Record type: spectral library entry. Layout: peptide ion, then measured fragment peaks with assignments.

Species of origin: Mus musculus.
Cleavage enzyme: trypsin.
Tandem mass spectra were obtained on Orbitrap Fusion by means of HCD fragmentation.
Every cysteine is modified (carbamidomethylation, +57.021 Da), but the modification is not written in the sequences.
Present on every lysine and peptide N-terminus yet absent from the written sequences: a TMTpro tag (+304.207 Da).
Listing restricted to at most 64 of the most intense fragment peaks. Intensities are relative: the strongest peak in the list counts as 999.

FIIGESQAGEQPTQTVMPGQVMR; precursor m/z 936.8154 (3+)
• [101.071,123] imm. Q
• [102.055,69] imm. E
• [138.055,170]
• [168.066,58]
• [169.134,53]
• [171.113,115] IG internal
• [173.498,877]
• [175.119,144] y1+
• [187.072,185] GE internal
• [199.108,63] PT internal
• [204.087,103]
• [212.103,68] TQ-H2O internal
• [216.099,119] SQ internal
• [230.113,62] TQ internal
• [230.170,57]
• [240.098,86] EQ-H2O internal
• [256.093,64]
• [258.109,78] EQ internal
• [274.094,92]
• [283.141,176] PGQ internal
• [289.134,55] y2-NH3+
• [309.156,85] QPT-H2O internal
• [327.167,119] QPT internal
• [339.731,71]
• [382.210,68] PGQV internal
• [410.204,179]
• [428.212,55] PTQT internal
• [451.321,154]
• [452.285,376] b1+
• [467.272,60]
• [476.280,75]
• [476.780,84]
• [476.823,54]
• [513.251,56] PGQVM internal
• [565.370,480] b2+
• [575.827,97]
• [621.428,65]
• [670.336,67] y6-NH3+
• [678.453,605] b3+
• [687.362,999] y6+
• [727.868,72] y13-H2O++
• [735.476,265] b4+
• [818.403,415] y7+
• [864.517,344] b5+
• [917.470,198] y8+
• [933.544,53] b6-H2O+
• [951.549,203] b6+
• [1018.520,260] y9+
• [1056.241,51]
• [1061.600,74] b7-H2O+
• [1079.609,224] b7+
• [1129.564,87]
• [1146.573,68] y10+
• [1147.582,110]
• [1150.646,129] b8+
• [1207.669,100] b9+
• [1247.629,92] y11+
• [1248.634,100] y11+ 13C
• [1326.670,58] y12-H2O+
• [1327.674,59] y12-H2O+ 13C
• [1336.713,148] b10+
• [1344.679,478] y12+
• [1464.767,149] b11+
• [1465.773,164] b11+ 13C
Match confidence: high, 99%

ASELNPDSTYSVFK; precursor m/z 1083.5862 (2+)
• [102.224,42]
• [106.321,39]
• [112.227,47]
• [114.811,46]
• [120.242,51]
• [121.387,67]
• [122.206,56]
• [138.286,53]
• [142.407,55]
• [143.205,47]
• [143.863,54]
• [145.940,67]
• [161.454,66]
• [171.158,61]
• [173.502,999]
• [176.328,70]
• [191.356,68]
• [200.317,73]
• [230.171,229]
• [233.181,112]
• [255.307,67]
• [305.216,257] cleaved tag
• [343.497,74]
• [367.624,79]
• [373.847,70]
• [376.255,262] b1+
• [388.290,111]
• [418.300,86]
• [434.260,304]
• [451.322,461] y1+
• [456.201,100]
• [463.284,193] b2+
• [477.163,123]
• [477.206,156]
• [562.318,201]
• [564.332,124] a3+
• [592.328,419] b3+
• [598.391,454] y2+
• [619.340,215]
• [690.415,206]
• [697.459,145] y3+
• [705.413,362] b4+
• [718.409,651]
• [784.491,128] y4+
• [795.321,83]
• [818.494,88]
• [819.457,651] b5+
• [831.493,342]
• [847.485,90]
• [918.526,162]
• [1031.536,122] b7+
• [1066.561,101]
• [1074.596,103]
• [1090.561,81]
• [1272.233,101]
• [1347.707,191] y9+
• [1461.764,118] y10+
Match confidence: high, 99%